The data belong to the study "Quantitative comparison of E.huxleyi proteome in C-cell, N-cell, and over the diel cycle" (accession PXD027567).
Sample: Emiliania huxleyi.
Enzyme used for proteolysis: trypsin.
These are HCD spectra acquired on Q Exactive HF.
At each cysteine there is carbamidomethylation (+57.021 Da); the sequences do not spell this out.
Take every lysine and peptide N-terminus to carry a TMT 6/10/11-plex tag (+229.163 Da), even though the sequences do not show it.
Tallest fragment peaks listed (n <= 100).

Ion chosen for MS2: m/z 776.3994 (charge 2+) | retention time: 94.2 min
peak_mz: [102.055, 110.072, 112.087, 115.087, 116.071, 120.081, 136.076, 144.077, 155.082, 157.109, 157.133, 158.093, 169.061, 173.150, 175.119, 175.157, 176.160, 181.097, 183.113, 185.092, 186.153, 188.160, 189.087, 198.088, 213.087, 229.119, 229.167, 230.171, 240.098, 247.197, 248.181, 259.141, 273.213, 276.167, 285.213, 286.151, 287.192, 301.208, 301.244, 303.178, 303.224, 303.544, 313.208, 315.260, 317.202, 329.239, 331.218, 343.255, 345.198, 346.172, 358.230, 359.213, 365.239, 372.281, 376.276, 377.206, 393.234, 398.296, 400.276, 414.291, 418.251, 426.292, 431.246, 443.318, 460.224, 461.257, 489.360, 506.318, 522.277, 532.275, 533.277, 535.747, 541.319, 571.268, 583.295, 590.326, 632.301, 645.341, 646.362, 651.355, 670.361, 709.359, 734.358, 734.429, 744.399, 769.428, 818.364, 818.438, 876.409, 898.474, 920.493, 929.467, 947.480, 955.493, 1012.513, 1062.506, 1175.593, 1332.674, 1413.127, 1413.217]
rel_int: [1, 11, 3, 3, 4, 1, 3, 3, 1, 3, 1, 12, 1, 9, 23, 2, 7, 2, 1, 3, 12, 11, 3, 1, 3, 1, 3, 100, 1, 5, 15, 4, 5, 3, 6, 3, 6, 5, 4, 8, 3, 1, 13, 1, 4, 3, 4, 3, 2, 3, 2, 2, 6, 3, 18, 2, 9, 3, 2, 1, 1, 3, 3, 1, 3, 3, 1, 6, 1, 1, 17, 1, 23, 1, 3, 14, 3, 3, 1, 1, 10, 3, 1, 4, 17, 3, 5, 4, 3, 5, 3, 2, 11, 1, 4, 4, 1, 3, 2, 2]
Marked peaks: 175.119 y(1) +R, 276.167 y(2) +T, 590.326 y(6), 818.438 y(8) +VE, 947.480 y(9) +E, 1062.506 y(10) +D, 1175.593 y(11) +L, 377.206 b(1) +M(ox), 734.358 b(4) +LDE, 157.109 y(1)-H2O, 158.093 y(1)-NH3, 259.141 y(2)-NH3, 346.172 y(3)-NH3, 929.467 y(9)-H2O, 426.292 b(2)-CH4SO, 541.319 b(3)-CH4SO, 670.361 b(4)-CH4SO, 769.428 b(5)-CH4SO, 898.474 b(6)-CH4SO, 955.493 b(7)-CH4SO, 1012.513 b(8)-CH4SO, 744.399 precursor-CH4SO++, 102.055 immonium E, 112.087 immonium R-NH3, 230.171 intact tag
Match: M(ox)LDEVEGGLSTR
Estimated probability: 0.90
PTMs: oxidation on M1 | Monoisotopic mass: 1550.7813 Da | Error: +1.9 ppm | Backbone bonds with an ion: 7 of 11